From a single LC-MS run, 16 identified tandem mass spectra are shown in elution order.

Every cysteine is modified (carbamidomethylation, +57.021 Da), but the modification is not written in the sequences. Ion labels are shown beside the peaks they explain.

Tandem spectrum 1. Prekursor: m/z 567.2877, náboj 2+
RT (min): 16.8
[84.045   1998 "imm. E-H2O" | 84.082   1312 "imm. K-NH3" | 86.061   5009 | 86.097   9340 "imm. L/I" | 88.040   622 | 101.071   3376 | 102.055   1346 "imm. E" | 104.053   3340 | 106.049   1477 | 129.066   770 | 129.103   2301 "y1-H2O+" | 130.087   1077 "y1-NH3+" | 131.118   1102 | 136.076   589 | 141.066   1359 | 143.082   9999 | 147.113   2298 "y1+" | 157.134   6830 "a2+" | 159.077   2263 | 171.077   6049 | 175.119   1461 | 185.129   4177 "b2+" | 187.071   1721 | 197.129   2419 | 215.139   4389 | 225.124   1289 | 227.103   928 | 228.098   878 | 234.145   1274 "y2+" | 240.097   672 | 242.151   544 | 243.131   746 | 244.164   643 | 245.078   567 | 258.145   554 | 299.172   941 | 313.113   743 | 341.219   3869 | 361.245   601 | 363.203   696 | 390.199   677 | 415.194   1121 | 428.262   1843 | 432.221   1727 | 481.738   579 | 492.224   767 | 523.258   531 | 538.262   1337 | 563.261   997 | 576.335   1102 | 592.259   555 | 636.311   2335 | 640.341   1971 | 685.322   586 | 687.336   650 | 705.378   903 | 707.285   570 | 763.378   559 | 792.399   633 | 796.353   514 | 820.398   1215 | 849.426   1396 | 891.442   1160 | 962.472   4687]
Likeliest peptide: LAKEEAEESK
Conf.: 98%
Molecular formula: C47H80N12O20
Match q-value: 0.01
From protein: Ras homolog family member Q (RHOQ, A0ABI7X400)
Species: Felis catus
Order taken from the database: L1-A2, K3-E8

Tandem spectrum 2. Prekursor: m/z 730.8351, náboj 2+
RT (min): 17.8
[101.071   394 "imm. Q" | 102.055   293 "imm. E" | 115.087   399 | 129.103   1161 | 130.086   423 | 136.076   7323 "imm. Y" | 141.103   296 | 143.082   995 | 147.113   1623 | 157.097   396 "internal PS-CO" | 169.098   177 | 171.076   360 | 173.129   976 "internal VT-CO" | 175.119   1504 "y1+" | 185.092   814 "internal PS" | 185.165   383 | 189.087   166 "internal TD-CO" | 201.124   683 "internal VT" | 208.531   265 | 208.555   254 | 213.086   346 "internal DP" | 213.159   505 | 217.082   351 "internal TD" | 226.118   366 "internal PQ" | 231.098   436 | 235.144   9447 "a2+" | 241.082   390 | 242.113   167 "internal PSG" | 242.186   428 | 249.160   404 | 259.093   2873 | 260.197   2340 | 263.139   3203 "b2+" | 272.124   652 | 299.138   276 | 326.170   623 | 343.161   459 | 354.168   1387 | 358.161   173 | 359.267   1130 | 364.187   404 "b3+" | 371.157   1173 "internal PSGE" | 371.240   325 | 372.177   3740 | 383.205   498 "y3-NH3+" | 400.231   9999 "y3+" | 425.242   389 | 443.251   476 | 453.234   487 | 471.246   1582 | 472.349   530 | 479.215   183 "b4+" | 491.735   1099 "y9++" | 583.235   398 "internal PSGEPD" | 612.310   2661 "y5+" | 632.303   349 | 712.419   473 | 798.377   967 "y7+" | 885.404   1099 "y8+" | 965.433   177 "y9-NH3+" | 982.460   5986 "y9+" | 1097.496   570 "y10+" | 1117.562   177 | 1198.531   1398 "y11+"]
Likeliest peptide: YVTDPSGEPDPQR
Conf.: 99%
Molecular formula: C62H93N17O24
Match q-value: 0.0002
From protein: NADH dehydrogenase [ubiquinone] 1 beta subcomplex subunit 7 (NDUFB7, A0ABI8AS26)
Species: Felis catus
Order taken from the database: Y1-V2, G7-E8, P9-D10, P11-Q12

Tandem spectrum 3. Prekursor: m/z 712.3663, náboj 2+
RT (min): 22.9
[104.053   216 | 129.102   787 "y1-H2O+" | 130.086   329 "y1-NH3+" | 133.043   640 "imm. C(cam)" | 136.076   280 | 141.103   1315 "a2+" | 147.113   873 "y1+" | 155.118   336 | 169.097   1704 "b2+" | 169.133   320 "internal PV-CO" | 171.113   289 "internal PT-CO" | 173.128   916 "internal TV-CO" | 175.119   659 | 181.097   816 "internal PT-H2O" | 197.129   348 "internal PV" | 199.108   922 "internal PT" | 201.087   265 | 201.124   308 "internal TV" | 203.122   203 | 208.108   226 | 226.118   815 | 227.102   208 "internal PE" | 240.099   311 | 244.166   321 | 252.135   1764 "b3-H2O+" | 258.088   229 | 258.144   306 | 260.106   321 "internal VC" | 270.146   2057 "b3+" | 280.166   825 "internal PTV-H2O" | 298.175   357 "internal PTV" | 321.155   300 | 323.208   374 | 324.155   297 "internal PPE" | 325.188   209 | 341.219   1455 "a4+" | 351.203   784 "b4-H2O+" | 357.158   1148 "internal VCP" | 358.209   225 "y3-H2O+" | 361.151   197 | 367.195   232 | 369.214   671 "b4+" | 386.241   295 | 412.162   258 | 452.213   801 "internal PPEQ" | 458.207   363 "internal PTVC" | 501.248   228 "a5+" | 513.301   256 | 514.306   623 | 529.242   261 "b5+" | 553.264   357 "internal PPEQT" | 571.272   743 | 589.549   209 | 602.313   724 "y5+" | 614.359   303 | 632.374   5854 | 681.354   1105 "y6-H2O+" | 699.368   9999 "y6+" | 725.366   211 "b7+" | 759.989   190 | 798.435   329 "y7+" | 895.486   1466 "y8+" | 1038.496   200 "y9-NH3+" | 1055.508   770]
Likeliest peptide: APTVCPVPPEQTK
Conf.: 99%
Molecular formula: C62H102N16O20S
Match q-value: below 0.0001
From protein: non-specific serine/threonine protein kinase (CDC42BPA, A0ABI7X0I4)
Species: Felis catus
Order taken from the database: A1-P2, P9-T12

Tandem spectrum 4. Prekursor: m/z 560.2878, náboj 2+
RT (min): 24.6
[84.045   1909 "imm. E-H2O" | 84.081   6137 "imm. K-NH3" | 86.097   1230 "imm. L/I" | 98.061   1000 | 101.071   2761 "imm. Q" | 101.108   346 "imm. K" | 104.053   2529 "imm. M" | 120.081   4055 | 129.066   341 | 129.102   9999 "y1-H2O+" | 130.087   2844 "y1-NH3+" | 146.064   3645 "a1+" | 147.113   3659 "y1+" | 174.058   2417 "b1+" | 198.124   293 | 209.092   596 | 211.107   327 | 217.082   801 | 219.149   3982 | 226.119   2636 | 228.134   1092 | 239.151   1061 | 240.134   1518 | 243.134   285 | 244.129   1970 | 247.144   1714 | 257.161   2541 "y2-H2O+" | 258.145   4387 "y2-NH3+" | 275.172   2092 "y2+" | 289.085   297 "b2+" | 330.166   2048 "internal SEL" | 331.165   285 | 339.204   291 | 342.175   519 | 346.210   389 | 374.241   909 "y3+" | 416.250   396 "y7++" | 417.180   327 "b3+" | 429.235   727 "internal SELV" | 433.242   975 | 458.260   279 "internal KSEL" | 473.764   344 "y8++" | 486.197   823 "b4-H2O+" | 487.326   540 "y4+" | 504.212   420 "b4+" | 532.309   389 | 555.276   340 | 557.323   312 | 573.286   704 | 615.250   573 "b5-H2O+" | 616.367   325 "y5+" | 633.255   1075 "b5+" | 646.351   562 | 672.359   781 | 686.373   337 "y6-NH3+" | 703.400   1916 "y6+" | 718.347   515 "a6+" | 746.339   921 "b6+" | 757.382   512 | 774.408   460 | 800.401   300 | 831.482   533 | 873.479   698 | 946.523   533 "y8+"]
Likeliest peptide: (+42.01)-MDKSELVQK
Conf.: 99%
Molecular formula: C47H82N12O17S
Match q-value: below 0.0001
From protein: 14-3-3 domain-containing protein (YWHAB, A0ABI7YDN1)
Species: Felis catus
Order taken from the database: none
Probably mixed in: FVVQNVSAQK (2+), giving b2+ 247.144, b3+ 346.210, y4+ 433.242, y5+ 532.309, y6+ 646.351, y7+ 774.408, y8+ 873.479

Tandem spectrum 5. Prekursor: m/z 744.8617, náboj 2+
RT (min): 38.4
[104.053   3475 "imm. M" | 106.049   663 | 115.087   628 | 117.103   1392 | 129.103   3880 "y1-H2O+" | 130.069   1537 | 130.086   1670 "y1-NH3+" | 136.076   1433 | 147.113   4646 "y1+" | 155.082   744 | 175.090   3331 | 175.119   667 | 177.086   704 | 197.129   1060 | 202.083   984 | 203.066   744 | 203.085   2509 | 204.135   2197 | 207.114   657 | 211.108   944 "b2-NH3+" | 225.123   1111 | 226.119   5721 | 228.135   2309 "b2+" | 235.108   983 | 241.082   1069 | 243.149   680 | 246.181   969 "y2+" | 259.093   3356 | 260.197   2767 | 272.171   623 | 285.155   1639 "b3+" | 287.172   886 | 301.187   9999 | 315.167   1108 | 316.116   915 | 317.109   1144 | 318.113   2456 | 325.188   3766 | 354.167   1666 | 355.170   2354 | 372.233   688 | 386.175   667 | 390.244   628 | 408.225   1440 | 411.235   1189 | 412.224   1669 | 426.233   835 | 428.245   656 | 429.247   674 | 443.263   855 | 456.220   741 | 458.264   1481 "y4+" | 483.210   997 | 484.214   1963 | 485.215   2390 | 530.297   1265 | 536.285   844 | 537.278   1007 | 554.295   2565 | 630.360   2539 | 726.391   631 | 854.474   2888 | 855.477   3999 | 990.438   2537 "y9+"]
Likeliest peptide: VQGVDPGCMSPDVK
Conf.: 90%
Molecular formula: C61H101N17O22S2
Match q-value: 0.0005
From protein: LIM domain kinase 1 (LIMK1, A0ABI8A124)
Species: Felis catus
Order taken from the database: V1-Q2, V4-D5, P6-S10, P11-D12
Probably mixed in: MADSGGLPQVTQPGK (2+), giving b2+ 203.085, y2+ 204.135, y3+ 301.187, b3+ 318.113, y4+ 429.247, y5+ 530.297, y8+ 854.474

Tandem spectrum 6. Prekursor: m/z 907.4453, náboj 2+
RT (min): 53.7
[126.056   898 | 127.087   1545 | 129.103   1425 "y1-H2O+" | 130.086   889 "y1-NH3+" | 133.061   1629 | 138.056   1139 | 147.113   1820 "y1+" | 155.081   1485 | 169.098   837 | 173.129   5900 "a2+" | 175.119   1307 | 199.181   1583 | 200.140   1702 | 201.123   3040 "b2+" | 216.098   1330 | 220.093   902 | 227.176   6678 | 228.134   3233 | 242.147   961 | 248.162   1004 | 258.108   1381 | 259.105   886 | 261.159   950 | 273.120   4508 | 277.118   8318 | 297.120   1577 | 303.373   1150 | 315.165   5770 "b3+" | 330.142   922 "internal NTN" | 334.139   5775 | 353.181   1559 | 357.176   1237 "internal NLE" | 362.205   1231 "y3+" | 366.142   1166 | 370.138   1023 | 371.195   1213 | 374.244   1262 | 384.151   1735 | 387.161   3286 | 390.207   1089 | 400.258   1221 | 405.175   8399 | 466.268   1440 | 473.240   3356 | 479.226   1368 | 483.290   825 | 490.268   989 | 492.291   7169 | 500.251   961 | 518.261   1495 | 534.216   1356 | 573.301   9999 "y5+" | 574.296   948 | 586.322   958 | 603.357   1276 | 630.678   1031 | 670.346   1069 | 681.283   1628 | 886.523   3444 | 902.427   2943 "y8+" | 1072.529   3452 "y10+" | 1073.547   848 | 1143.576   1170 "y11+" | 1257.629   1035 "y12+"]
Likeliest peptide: SLNLENAGINTNPNSQK
Conf.: 90%
Molecular formula: C74H124N24O29
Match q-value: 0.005
From protein: thioredoxin-disulfide reductase (NADPH) (TXNRD2, A0ABI7ZIH2)
Species: Felis catus
Order taken from the database: S1-L2, L4-E5, G8-I9, N10-N12, P13-N14, S15-Q16

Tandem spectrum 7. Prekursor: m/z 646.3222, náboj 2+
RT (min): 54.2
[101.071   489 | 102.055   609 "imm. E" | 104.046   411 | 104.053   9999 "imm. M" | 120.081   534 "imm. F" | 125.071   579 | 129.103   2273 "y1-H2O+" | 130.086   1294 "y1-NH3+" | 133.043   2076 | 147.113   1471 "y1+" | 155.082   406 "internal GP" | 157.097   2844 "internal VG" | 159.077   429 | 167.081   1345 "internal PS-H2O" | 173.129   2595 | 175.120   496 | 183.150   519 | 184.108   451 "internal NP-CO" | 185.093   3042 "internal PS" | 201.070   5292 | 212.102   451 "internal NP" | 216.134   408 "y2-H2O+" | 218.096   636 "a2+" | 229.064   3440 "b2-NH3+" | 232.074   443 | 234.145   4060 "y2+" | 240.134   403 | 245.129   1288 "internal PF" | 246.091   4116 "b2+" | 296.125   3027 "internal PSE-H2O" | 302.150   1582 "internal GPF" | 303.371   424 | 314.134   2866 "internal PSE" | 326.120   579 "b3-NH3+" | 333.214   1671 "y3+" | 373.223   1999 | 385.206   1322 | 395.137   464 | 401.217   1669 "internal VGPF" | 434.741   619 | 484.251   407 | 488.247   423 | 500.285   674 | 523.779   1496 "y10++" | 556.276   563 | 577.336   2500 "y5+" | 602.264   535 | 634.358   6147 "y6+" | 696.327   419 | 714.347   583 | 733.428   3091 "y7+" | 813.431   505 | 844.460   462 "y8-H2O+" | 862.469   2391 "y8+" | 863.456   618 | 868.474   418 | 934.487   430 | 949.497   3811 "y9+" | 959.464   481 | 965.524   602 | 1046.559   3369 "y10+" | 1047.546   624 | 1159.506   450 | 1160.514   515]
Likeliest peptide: MNPSEVGPFVSK
Conf.: 99%
Molecular formula: C57H90N14O18S
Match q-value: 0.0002
From protein: AU RNA binding methylglutaconyl-CoA hydratase (AUH, A0ABI7WWN2)
Species: Felis catus
Order taken from the database: M1-N2, P8-F9

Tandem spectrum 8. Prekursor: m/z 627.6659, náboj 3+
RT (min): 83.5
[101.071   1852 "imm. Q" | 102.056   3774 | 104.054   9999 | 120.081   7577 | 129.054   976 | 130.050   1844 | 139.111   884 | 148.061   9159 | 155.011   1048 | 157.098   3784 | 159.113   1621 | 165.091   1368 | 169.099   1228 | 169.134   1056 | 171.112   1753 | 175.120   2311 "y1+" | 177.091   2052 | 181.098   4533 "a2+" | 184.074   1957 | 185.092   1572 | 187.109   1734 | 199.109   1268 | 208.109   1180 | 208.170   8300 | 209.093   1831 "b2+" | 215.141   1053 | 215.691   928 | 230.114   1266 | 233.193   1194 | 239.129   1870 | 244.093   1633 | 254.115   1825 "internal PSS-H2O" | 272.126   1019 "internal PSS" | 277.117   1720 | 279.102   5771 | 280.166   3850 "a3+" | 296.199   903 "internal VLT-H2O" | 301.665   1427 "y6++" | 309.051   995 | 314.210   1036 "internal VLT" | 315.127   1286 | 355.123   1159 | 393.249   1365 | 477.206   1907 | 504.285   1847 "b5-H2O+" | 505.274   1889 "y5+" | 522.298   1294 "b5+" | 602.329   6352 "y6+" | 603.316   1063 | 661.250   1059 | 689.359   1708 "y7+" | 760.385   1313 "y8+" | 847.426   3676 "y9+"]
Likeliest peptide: (-17.03)-QPVLTQPSSLSASPGTTAR
Conf.: 90%
Molecular formula: C80H133N23O29
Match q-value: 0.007
Order taken from the database: Q1-P2, V3-T5, Q6-L10, G15-A18

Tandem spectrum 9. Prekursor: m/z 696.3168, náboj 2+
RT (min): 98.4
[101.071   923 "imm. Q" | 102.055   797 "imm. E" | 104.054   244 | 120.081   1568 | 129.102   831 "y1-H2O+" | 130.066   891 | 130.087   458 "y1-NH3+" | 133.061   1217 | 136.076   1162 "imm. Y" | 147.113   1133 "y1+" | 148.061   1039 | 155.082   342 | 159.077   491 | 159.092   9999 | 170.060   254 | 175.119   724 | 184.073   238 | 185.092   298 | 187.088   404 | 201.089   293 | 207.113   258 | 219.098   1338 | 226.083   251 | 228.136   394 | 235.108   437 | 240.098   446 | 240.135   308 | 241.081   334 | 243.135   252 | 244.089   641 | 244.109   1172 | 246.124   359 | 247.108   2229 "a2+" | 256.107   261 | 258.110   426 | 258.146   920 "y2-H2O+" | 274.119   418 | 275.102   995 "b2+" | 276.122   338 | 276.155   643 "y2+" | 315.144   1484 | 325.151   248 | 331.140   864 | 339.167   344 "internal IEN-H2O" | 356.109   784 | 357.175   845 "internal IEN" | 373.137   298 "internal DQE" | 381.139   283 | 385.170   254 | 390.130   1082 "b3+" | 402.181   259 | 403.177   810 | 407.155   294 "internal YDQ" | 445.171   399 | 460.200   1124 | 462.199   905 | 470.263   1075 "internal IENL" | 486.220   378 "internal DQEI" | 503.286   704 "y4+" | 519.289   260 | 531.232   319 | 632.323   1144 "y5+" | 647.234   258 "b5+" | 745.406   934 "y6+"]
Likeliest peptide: (-17.03)-QYDQEIENLEK
Conf.: 99%
Molecular formula: C60H90N14O24
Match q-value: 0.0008
From protein: non-specific serine/threonine protein kinase (SLK, A0ABI7VZE5)
Species: Felis catus
Order taken from the database: Q1-Y2, Q4-E5, N8-L9

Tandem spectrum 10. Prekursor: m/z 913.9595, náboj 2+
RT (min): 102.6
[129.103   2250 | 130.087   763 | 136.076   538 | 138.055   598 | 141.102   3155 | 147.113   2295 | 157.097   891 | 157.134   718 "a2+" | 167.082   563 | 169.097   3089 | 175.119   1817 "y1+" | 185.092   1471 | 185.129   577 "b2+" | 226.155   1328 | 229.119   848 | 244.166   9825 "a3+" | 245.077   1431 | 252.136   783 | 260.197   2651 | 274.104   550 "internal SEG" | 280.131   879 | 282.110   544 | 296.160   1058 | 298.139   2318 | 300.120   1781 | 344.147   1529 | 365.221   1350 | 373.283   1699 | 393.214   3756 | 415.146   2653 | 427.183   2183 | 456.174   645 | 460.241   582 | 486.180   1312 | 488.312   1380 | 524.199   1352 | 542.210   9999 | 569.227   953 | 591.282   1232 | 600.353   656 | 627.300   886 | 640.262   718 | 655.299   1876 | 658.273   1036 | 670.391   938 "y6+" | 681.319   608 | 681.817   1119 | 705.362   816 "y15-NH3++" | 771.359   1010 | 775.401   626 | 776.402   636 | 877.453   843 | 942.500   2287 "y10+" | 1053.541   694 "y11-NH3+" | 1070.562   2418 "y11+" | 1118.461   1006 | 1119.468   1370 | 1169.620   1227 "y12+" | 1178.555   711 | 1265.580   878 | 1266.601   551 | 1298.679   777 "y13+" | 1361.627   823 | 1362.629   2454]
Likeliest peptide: AISEGAEVQGSGAPVAVER
Conf.: 90%
Molecular formula: C76H127N23O29
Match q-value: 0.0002
From protein: Protein kinase domain-containing protein (CAMK4, A0ABI7YW22)
Species: Felis catus
Order taken from the database: A1-I2, S3-A6, G10-A13, P14-E18

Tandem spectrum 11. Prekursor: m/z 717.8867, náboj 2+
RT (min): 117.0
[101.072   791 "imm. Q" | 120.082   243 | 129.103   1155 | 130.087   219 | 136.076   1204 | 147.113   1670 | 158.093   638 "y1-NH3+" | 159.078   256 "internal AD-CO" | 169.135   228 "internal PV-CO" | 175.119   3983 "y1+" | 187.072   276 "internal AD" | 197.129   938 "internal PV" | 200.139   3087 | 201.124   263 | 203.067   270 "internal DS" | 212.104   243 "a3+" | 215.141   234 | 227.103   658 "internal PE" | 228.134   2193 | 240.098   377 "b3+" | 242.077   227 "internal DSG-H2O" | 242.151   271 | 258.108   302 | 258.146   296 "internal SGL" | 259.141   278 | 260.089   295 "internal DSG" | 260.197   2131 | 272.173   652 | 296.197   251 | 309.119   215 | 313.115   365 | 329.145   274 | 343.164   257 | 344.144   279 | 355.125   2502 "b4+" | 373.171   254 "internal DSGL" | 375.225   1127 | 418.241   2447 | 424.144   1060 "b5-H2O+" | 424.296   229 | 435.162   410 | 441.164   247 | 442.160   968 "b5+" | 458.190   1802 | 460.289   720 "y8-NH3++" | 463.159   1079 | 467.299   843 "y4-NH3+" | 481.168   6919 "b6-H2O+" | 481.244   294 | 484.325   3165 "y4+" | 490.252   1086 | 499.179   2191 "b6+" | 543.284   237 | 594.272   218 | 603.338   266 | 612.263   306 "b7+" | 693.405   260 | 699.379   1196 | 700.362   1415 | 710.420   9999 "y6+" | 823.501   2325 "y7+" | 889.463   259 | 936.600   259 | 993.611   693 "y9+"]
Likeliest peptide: (-17.03)-QGADSGLIPEPVIR
Conf.: 99%
Molecular formula: C63H103N17O21
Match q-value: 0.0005
From protein: Ankyrin 2 (ANK2, A0ABI7Y0V4)
Species: Felis catus
Order taken from the database: Q1-A3, P9-E10, P11-I13

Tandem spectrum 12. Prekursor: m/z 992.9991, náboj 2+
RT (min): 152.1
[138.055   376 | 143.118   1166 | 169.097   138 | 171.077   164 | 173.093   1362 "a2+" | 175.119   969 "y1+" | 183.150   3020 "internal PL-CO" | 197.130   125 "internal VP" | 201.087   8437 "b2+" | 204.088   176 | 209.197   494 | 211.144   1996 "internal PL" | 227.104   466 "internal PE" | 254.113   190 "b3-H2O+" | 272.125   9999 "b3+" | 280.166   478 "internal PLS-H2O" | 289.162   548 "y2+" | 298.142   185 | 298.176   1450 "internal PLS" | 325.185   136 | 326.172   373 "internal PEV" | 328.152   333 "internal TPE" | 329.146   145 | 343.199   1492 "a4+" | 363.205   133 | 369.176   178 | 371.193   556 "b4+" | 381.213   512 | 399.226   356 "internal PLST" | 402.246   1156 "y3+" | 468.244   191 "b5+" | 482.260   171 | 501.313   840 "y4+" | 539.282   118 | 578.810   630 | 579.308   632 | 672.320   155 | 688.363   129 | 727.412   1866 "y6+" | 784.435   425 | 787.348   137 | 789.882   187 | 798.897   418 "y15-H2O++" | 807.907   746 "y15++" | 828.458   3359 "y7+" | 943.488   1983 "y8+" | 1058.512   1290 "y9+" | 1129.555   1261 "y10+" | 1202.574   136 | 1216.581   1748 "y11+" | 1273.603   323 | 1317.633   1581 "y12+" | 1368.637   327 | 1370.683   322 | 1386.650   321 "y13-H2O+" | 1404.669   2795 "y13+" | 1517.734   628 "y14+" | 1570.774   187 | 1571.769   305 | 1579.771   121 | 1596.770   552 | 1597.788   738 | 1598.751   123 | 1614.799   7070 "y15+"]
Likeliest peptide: AEAVPLSTSADDTPEVLNR
Conf.: 99%
Molecular formula: C83H137N23O33
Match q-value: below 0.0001
From protein: Phosphatidate cytidylyltransferase (CDS2, A0ABI7XMI4)
Species: Felis catus
Order taken from the database: A1-E2, P14-E15

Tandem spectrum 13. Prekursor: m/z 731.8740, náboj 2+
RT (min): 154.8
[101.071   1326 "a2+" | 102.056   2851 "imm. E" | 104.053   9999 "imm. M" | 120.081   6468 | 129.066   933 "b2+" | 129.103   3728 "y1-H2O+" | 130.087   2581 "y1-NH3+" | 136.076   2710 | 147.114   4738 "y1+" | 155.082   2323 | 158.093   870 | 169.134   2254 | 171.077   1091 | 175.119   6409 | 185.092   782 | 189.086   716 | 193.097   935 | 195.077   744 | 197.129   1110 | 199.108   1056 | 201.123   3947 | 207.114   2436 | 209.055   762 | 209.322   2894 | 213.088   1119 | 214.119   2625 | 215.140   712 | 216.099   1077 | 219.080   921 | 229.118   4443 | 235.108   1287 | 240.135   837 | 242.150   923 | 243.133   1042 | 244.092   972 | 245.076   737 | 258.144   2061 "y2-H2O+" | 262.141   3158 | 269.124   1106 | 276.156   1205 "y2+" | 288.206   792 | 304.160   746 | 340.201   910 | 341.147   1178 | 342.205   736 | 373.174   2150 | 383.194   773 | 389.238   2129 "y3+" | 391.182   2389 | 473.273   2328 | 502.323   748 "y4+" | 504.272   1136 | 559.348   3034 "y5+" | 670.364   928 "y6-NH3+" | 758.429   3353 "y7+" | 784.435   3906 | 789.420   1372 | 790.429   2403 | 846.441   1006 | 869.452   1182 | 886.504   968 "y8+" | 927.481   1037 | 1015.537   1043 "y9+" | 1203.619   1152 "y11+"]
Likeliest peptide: AGMSTEQAQGLLEK
Conf.: 99%
Molecular formula: C60H103N17O23S
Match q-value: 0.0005
From protein: DSBA-like thioredoxin domain-containing protein (GSTK1, A0ABI7Y9V5)
Species: Felis catus
Order taken from the database: A1-G2, S4-T5, A8-Q9

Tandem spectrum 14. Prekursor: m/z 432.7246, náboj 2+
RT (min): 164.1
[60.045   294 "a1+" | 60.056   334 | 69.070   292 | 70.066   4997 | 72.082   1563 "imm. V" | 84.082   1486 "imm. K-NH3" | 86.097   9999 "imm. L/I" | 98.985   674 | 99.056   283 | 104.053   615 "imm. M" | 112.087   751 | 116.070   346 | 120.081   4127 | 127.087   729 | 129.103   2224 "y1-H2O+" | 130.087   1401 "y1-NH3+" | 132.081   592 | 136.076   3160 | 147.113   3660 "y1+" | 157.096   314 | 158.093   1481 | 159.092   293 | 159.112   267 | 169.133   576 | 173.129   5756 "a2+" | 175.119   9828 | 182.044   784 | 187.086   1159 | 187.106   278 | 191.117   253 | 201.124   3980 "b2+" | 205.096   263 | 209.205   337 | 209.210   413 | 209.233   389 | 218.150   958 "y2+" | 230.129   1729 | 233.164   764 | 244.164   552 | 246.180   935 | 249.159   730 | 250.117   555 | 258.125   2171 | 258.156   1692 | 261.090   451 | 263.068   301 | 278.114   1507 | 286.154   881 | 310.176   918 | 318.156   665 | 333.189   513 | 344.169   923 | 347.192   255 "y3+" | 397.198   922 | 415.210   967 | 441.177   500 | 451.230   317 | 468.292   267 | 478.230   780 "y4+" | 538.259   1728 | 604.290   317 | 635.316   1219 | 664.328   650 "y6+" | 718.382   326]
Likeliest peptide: SLSVMEAK
Conf.: 95%
Molecular formula: C36H65N9O13S
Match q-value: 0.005
From protein: Alanine--tRNA ligase (AARS1, A0ABI7WAV0)
Species: Felis catus
Order taken from the database: S1-L2, S3-V4

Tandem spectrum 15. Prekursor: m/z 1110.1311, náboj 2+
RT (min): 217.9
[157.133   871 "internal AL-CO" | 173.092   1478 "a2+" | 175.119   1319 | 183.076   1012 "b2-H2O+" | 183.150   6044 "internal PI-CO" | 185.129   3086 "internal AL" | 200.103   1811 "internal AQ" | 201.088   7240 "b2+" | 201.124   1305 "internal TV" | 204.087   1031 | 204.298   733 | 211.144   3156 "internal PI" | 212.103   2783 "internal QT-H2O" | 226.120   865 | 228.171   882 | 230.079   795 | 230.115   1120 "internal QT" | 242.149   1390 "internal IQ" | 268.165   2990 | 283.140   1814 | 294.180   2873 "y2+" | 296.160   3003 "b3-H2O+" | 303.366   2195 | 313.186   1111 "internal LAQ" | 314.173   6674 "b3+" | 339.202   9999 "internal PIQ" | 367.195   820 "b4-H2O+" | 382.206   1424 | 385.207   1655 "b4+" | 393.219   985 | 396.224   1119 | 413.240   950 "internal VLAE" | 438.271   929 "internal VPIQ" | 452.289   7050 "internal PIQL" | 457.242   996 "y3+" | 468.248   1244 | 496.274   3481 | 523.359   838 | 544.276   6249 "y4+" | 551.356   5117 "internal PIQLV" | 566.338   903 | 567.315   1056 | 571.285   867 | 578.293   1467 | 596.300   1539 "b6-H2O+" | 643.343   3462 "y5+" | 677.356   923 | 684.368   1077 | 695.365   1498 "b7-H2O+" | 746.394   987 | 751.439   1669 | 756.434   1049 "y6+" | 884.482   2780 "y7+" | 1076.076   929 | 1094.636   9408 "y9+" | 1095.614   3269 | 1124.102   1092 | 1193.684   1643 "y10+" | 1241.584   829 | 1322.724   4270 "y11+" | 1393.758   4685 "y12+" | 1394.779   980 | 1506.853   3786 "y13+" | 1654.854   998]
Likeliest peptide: EALAQTVLAEVPIQLVSYFK
Conf.: 99%
Molecular formula: C104H167N23O30
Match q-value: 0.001
From protein: C2 domain-containing protein (CPNE1, A0ABI7ZVQ2)
Species: Felis catus
Order taken from the database: E1-A2, Q5-V7, P12-I13, F19-K20

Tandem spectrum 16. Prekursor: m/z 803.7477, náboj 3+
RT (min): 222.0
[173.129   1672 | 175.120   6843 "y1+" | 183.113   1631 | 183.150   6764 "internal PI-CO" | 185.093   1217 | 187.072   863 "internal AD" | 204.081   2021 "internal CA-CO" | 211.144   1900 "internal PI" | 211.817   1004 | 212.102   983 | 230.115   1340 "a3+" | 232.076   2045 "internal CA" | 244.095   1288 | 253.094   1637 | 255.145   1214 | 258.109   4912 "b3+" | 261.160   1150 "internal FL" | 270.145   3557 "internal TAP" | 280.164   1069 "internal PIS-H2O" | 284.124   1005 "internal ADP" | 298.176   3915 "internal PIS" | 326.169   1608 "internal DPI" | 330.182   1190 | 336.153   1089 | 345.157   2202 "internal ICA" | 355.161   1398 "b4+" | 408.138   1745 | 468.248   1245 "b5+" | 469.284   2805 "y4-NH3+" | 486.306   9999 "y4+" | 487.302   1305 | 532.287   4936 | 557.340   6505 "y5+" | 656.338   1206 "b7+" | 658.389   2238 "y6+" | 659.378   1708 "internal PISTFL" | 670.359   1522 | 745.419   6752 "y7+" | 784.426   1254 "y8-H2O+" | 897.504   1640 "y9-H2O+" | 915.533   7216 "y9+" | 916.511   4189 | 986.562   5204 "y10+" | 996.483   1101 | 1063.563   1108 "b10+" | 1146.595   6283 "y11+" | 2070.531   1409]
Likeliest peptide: AADPISTFLFSICALGSTAPTLR
Conf.: 99%
Molecular formula: C108H173N27O33S
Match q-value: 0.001
From protein: Probable proton-coupled zinc antiporter SLC30A3 (SLC30A3, A0ABI7X853)
Species: Felis catus
Order taken from the database: A1-D3, S6-T7, F8-F10, S11-I12, L15-G16, P20-L22

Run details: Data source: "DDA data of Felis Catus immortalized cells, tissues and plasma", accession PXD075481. The sample was prepared from Felis catus. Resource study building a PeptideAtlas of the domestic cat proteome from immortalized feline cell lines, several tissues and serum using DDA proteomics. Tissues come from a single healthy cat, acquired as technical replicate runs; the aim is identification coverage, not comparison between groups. Conditions of this sample: material: brain tissue; health: healthy. Protease: trypsin. The fragmentation method was HCD, and the measurements were made on Q Exactive HF.